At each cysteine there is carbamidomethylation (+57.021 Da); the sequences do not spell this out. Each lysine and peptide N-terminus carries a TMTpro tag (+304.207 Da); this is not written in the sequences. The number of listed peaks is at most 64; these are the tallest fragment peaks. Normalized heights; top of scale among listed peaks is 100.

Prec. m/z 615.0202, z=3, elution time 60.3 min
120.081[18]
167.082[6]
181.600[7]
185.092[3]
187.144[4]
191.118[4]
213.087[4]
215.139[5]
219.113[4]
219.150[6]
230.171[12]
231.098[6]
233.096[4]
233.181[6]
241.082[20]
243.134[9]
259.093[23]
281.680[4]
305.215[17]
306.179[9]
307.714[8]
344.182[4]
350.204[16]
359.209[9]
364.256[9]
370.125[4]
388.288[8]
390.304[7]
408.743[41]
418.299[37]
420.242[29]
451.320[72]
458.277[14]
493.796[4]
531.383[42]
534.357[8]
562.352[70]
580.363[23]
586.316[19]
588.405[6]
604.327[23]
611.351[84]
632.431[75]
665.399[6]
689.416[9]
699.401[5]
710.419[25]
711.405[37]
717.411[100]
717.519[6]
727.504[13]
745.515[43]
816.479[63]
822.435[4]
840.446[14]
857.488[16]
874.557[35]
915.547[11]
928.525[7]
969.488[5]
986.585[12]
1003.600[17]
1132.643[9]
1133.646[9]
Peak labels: 187.144 is int(IT-CO), 215.139 is int(IT), 231.098 is int(EE-CO), 241.082 is int(EE-H2O), 243.134 is int(LE), 259.093 is int(EE), 281.680 is y2-H2O++, 305.215 is cleaved tag, 344.182 is int(TLE), 390.304 is a1, 418.299 is b1, 451.320 is y1, 531.383 is b2, 562.352 is y2-H2O, 580.363 is y2, 632.431 is b3, 711.405 is y3, 717.519 is a4, 727.504 is b4-H2O, 745.515 is b4, 822.435 is y4-H2O, 840.446 is y4, 874.557 is b5, 969.488 is y5, 1003.600 is b6, 1132.643 is b7, 1133.646 is b7 isotope
Likeliest peptide: LITLEEEMT(fo)K [90%]
Chemical formula: C69[13C]14H141N13[15N]4O26S
Precursor error: +4.5 ppm
Explained intensity: 50%
Bond coverage: 9 of 9
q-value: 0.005
Species: Mus musculus

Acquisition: The sample was prepared from Mus musculus. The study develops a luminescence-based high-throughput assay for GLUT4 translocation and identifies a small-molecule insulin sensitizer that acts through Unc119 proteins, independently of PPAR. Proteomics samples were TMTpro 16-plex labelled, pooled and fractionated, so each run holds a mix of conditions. Recorded for this sample: multiplex: pooled TMTpro-16plex channels of mixed experimental conditions. Enzyme: trypsin. The spectra come from Orbitrap Eclipse, and fragmentation was by HCD.